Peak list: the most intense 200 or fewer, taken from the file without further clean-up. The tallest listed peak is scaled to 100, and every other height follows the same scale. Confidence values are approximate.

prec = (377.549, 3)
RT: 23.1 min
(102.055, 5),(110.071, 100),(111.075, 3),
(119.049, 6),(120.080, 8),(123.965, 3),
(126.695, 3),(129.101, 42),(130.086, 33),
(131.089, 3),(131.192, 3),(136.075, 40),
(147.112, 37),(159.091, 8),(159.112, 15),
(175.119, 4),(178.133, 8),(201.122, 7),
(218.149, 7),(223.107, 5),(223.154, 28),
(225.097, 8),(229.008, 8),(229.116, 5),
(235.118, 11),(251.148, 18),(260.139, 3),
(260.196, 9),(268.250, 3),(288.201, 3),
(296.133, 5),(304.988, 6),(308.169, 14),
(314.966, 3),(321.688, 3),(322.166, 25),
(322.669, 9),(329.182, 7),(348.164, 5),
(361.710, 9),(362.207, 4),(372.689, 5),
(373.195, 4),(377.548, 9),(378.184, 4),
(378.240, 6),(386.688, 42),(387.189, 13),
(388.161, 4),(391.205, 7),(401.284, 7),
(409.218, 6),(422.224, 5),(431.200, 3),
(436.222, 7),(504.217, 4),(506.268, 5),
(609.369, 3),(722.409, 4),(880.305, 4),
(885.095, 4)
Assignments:
147.11 y1
260.20 y2
722.41 y6
361.71 y6++
251.15 b2
308.17 b3
409.22 b4
506.27 b5
322.17 b6++
386.69 b7++
436.22 b8++
129.10 y1-H2O
130.09 y1-NH3
391.21 b4-H2O
223.15 a2
377.55 prec+++
201.12 EV-CO internal
229.12 EV internal
235.12 PH internal
102.06 immonium E
110.07 immonium H
111.08 immonium H iso1
131.09 y1-NH3 iso1
322.67 b6++ iso1
387.19 b7++ iso1
Call: HIGTPHEVLK [99%]
Molecular formula: C51H83N15O14 | Calculated mass: 1129.6244 Da | Cleavages seen: 8 of 9 | Observed mass: 1129.625 Da | Stretches of unproven order: H1-I2

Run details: Digestion: trypsin. Precursors were fragmented using HCD; instrument: Q Exactive.